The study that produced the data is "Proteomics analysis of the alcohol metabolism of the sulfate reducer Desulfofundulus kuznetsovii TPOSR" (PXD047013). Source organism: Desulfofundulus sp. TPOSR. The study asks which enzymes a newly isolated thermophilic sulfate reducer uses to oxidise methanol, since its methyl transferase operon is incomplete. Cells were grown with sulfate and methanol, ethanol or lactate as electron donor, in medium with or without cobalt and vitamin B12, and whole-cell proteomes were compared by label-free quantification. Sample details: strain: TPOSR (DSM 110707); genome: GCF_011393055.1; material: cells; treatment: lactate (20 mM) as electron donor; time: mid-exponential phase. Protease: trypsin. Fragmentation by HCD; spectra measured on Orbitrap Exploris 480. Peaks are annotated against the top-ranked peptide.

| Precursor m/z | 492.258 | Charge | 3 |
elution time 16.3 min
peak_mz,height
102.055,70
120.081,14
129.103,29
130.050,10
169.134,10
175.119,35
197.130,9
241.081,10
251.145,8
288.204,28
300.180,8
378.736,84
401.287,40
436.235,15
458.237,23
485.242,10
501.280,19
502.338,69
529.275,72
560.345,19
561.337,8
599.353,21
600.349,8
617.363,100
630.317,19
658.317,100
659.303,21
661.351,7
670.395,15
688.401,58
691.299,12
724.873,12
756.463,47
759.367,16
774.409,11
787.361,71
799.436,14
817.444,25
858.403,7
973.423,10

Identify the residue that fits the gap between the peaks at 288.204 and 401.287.
Gap 113.083: leucine or isoleucine (L/I), residue mass 113.084.

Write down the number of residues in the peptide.
The peptide is 13 residues long.

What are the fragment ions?
175.119 y1 +R, 288.204 y2 +I, 401.287 y3 +L, 502.338 y4 +T, 617.363 y5 +D, 688.401 y6 +A, 817.444 y7 +E, 458.237 b4, 529.275 b5 +A, 658.317 b6 +E, 787.361 b7 +E, 858.403 b8 +A, 973.423 b9 +D, 599.353 y5-H2O, 300.180 y5-H2O(2+), 670.395 y6-H2O, 799.436 y7-H2O, 501.280 a5, 759.367 a7, 102.055 imm(E)

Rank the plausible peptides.
ARETAEEADTLIR
Chance of being right: 0.99
Alternatives: none in contention

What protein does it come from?
HEPN domain-containing protein (SAMN02745219_02689, A0A1M6JSH6, Desulfofundulus thermosubterraneus), residues 17 to 29.

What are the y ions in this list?
y1, y2, y3, y4, y5, y6 and y7.

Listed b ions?
b4, b5, b6, b7, b8 and b9.